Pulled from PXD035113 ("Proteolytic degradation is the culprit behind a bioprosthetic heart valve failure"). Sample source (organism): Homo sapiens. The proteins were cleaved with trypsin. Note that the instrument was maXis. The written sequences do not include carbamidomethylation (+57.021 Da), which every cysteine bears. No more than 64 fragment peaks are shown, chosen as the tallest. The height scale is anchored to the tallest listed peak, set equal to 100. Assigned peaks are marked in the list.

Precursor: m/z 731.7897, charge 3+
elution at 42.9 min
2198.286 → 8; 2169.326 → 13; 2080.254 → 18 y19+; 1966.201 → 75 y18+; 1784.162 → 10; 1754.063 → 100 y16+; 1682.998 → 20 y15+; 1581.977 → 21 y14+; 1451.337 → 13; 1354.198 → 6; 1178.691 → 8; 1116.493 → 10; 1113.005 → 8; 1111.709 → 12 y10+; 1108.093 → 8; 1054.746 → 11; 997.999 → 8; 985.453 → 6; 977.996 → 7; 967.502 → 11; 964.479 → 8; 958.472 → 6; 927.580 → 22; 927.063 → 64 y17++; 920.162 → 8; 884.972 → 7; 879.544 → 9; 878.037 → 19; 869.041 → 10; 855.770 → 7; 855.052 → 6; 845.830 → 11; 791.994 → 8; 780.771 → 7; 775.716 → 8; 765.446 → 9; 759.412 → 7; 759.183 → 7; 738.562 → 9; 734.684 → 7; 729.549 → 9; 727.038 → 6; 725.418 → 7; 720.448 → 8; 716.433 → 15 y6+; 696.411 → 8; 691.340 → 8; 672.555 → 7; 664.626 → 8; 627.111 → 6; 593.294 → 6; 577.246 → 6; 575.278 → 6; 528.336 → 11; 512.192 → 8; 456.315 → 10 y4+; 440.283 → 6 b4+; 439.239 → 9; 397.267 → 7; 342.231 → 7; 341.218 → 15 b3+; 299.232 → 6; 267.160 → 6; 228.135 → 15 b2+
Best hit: LNLVATPLFLKPGIPYPIKV (prob. 0.90)
Mass error: +6.2 ppm
Intensity explained: 46%
Cleavages seen: 9 of 19
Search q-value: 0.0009
Order taken from the database: P7-L10, K11-I14, P15-Y16, P17-V20